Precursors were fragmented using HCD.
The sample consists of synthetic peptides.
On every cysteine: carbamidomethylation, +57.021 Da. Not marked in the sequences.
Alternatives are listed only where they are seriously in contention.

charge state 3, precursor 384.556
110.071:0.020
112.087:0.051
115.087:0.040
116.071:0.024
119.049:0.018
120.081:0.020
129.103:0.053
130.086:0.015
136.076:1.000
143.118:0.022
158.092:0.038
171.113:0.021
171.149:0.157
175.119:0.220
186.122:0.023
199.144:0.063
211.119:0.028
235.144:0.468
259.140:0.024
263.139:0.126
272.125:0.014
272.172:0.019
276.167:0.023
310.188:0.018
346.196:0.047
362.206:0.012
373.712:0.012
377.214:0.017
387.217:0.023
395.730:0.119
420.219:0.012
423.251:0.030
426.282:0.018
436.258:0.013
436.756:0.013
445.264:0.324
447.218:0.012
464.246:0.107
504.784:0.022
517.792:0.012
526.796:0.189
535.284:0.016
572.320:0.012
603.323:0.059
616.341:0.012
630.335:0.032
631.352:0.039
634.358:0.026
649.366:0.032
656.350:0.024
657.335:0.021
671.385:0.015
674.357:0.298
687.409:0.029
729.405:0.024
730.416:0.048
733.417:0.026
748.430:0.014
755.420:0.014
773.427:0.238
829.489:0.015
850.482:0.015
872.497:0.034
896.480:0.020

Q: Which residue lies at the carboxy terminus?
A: Arginine [R].

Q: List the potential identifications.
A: VYVVARSTTR
Reliability: very high, 99%

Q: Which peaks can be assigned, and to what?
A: 175.119 (y_1); 276.167 (y_2); 377.214 (y_3); 464.246 (y_4); 346.196 (y_6 2+); 395.730 (y_7 2+); 445.264 (y_8 2+); 526.796 (y_9 2+); 263.139 (b_2); 362.206 (b_3); 158.092 (y_1-NH3); 259.140 (y_2-NH3); 447.218 (y_4-NH3); 603.323 (y_5-NH3); 674.357 (y_6-NH3); 773.427 (y_7-NH3); 387.217 (y_7-NH3 2+); 872.497 (y_8-NH3); 436.258 (y_8-H2O 2+); 517.792 (y_9-H2O 2+); 671.385 (b_6-NH3); 235.144 (a_2); 143.118 (int(VA-CO)); 171.113 (int(VA)); 171.149 (int(VV-CO)); 199.144 (int(VV)); 426.282 (int(VVAR)); 112.087 (immonium R-NH3); 136.076 (immonium Y); 436.756 (y_8-H2O 2+ 13C)

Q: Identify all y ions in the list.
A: y1, y2, y3, y4, y6, y7, y8 and y9.

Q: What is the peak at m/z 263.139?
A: The peak at m/z 263.139 belongs to b_2, i.e. the first 2 residues (VY), charge 1+.

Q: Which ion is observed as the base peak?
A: That's immonium Y at m/z 136.076, in other words the immonium ion of tyrosine.